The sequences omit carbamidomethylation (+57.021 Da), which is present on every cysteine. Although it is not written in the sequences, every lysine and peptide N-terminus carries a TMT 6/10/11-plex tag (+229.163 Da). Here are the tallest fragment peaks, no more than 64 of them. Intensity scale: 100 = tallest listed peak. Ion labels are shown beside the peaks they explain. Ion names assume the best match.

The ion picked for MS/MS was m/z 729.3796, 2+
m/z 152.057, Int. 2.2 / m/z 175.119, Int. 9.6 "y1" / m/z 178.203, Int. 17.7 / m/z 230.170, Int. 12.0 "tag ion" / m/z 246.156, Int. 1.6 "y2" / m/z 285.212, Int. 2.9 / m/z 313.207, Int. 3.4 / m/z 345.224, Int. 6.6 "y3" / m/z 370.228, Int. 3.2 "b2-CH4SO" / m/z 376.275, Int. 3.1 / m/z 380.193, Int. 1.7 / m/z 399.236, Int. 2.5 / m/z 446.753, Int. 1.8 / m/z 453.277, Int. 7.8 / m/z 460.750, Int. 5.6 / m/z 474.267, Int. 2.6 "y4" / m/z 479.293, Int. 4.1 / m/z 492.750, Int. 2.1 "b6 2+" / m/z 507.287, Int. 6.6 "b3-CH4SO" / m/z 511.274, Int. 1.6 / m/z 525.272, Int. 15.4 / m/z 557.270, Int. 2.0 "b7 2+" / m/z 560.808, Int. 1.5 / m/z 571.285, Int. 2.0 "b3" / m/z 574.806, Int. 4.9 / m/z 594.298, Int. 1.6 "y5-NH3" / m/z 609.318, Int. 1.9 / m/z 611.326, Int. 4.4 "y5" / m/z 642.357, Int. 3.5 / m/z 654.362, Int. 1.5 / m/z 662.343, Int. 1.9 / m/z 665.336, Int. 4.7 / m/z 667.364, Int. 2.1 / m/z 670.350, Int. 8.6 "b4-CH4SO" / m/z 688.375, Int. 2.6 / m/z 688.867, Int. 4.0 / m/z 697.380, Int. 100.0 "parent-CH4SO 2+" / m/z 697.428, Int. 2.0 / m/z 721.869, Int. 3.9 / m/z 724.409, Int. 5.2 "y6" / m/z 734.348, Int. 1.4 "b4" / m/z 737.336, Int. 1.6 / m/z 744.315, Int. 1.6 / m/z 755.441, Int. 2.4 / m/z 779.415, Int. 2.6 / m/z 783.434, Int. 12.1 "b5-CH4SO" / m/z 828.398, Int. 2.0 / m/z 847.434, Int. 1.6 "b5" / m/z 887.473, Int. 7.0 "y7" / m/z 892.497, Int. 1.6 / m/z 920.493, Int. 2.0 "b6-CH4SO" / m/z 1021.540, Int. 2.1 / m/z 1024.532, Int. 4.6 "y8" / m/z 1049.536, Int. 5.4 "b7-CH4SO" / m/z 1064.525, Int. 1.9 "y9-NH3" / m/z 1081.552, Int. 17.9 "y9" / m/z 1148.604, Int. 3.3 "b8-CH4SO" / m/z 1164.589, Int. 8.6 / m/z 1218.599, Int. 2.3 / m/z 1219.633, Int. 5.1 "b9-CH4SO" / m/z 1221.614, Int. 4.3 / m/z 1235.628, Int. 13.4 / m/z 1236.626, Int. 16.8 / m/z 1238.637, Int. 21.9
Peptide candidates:
* M(ox)GHYLHEVAR (prob. 99%)
Mods: oxidation on M1; Molecular formula: C61[13C]4H101N18[15N]O17S; Precursor mass error: -0.1 ppm; Bonds covered: 9 of 9; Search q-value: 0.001; Source protein: Albumin (Alb, P07724); Cleavage: one end was not made by the enzyme; Residues the ladder does not order: none

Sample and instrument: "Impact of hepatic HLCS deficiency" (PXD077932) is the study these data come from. Organism of origin: Mus musculus. Recorded for this sample: run type: fraction series; material: liver; genotype: Hlcs floxed; time: 24 h fasted; tmt mix: eGFP-injected control and iCre-injected Hlcs liver knockout; fraction: 19. Digestion protease: trypsin. These are HCD spectra acquired on Orbitrap Fusion Lumos.